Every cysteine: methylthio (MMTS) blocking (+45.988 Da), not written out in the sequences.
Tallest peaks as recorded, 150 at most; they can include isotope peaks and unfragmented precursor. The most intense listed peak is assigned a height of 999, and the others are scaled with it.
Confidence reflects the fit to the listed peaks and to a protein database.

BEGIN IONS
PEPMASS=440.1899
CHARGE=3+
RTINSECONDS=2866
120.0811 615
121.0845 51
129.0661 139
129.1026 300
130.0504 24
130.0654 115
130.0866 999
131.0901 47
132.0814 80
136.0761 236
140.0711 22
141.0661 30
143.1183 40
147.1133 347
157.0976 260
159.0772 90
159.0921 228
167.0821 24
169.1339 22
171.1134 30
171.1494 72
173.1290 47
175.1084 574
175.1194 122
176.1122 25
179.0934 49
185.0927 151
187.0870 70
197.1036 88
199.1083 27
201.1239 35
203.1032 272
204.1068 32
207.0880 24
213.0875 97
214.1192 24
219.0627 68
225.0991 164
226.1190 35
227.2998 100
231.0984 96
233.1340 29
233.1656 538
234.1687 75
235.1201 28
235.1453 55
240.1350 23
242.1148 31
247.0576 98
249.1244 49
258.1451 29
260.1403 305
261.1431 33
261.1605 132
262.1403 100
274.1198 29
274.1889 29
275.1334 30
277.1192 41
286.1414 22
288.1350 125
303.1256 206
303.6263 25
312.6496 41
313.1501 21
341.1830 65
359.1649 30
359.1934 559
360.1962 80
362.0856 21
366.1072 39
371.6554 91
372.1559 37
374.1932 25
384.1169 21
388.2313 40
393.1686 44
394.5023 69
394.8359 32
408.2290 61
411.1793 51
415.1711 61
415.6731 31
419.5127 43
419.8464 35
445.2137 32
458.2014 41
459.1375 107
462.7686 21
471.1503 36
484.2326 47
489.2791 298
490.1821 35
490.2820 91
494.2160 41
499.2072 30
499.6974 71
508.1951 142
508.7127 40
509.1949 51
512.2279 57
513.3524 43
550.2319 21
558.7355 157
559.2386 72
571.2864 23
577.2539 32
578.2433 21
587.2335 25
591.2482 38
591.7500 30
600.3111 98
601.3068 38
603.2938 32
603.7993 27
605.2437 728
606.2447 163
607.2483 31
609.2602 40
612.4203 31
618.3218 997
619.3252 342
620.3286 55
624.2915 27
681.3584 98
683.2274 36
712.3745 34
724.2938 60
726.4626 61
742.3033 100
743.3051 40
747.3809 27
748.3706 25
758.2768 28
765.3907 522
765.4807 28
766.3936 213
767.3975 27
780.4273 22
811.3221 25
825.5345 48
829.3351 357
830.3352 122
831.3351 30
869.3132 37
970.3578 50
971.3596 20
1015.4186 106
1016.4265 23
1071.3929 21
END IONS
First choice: TTTWSHPCPDK
Estimated confidence: confident, 99%
Competing matches: none
Theoretical neutral mass: 1317.5482 Da; Share of listed intensity explained: 51%; Bonds covered: 10 of 10; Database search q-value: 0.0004; Precursor neutral mass: 1317.548 Da; Residues whose order the peaks leave open: none
Peak annotations: 130.0866 = y1-NH3, 605.2437 = y5, 175.1084 = a2, 359.1934 = y3, 829.3351 = y7, 147.1133 = y1, 260.1403 = TW-CO internal, 129.1026 = y1-H2O, 203.1032 = b2, 159.0921 = imm. W, 303.1256 = y5++, 225.0991 = SH internal, 606.2447 = y5 isotope, 558.7355 = y9++, 185.0927 = b2-H2O, 508.1951 = y4, 288.1350 = TW internal, 830.3352 = y7 isotope, 459.1375 = PCPD internal, 1015.4186 = y8, 742.3033 = y6, 262.1403 = y2, 247.0576 = PC internal, 213.0875 = PD internal, 371.6554 = y6++, 197.1036 = SH-CO internal, 360.1962 = y3 isotope, 559.2386 = y9++ isotope, 499.6974 = y8-NH3++, 219.0627 = PC-CO internal, 341.1830 = y3-H2O, 415.1711 = y7++, 724.2938 = y6-H2O, 512.2279 = TWSH internal, 411.1793 = WSH internal, 509.1949 = y4 isotope, 131.0901 = y1-NH3 isotope, 393.1686 = WSH-H2O internal, 609.2602 = y10++, 743.3051 = y6 isotope, 372.1559 = y6++ isotope, 471.1503 = SHPC internal, 490.1821 = y4-H2O, 261.1431 = TW-CO internal isotope, 204.1068 = b2 isotope, 415.6731 = y7++ isotope, 607.2483 = y5 2nd isotope, 831.3351 = y7 2nd isotope, 499.2072 = y8-H2O++, 274.1198 = WS internal, 235.1201 = HP internal, 176.1122 = a2 isotope, 811.3221 = y7-H2O, 303.6263 = y5++ isotope, 587.2335 = y5-H2O, 207.0880 = SH-H2O internal, 1016.4265 = y8 isotope, 286.1414 = b3-H2O, 384.1169 = HPC internal, 362.0856 = CPD internal

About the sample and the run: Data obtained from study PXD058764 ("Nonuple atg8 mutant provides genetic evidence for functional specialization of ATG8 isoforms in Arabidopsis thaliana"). This sample is of Arabidopsis thaliana origin. Experimental condition: strain: Col-0; material: seedlings, 7-day-old; extract: streptavidin pull-down of biotinylated proteins, on-bead trypsin digest. The enzyme used for digestion was trypsin. Acquisition details: instrument Orbitrap Exploris 480, fragmentation HCD.